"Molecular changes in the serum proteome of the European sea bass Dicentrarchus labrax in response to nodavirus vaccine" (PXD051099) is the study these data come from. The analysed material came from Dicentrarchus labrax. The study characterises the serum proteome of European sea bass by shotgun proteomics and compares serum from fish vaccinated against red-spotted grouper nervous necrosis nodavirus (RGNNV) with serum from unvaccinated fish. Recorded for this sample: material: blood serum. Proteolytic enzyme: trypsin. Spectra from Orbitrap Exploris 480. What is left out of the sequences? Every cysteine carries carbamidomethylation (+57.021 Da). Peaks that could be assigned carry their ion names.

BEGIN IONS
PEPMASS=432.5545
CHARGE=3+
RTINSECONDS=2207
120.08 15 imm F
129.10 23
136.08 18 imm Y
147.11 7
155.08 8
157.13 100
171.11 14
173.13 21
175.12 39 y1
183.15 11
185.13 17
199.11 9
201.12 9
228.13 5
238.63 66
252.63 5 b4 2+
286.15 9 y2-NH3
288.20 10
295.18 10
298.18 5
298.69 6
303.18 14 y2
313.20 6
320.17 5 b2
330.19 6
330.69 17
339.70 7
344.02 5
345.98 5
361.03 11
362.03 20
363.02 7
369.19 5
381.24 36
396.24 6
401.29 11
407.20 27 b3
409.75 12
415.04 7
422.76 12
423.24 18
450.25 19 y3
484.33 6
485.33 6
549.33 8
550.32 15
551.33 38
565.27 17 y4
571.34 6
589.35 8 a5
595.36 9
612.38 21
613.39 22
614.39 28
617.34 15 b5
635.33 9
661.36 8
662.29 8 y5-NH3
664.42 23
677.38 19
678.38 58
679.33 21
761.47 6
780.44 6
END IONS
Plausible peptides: {"YRSPLNDFQR": 0.99}
Modifications: none; Chemical formula: C57H86N18O17; Calculated mass: 1294.6418 Da; Precursor mass error: -0.1 ppm; Backbone bonds with an ion: 8 of 9; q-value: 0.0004; Source protein: Macrophage stimulating 1 (mst1, A0A8P4K5J9); Observed mass: 1294.642 Da; Peptide ends: one end was not made by the enzyme; Residues whose order the peaks leave open: Y1-R2